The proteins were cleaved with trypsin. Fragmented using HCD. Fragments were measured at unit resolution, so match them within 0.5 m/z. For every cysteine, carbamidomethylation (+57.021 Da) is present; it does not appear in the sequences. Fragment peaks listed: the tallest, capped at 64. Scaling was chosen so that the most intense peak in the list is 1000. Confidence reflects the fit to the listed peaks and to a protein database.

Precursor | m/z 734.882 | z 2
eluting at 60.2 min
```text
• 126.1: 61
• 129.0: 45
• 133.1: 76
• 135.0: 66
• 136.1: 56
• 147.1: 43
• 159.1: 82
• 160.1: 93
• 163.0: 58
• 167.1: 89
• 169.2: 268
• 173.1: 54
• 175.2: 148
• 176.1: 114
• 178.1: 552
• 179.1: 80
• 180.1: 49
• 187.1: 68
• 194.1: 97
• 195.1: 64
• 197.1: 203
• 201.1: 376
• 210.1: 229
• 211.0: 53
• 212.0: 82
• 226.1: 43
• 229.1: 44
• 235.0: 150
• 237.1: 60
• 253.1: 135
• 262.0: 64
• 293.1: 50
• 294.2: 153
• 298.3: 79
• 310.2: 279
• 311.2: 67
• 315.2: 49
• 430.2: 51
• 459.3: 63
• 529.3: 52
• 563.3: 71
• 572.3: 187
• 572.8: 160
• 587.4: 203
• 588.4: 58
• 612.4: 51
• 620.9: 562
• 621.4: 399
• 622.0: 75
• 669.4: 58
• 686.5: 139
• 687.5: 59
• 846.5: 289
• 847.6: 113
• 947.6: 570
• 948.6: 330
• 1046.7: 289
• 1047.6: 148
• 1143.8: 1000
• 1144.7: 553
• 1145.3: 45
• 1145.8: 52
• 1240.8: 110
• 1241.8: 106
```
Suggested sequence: DIPPVTCVQNGLR (0.99)
Mods: only the fixed ones | Calculated monoisotopic mass: 1467.7504 Da | Share of listed intensity explained: 54% | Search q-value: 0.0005 | Order not shown by the fragments: D1-I2, N10-L12
Peak annotations:
mz,ion
175.2,y1
459.3,y4
587.4,y5
686.5,y6
846.5,y7
947.6,y8
1046.7,y9
1143.8,y10
572.3,y10^2
1240.8,y11
620.9,y11^2
229.1,b2
669.4,y6-NH3
201.1,a2
298.3,a3
588.4,y5 13C
687.5,y6 13C
847.6,y7 13C
948.6,y8 13C
1047.6,y9 13C
1144.7,y10 13C
1241.8,y11 13C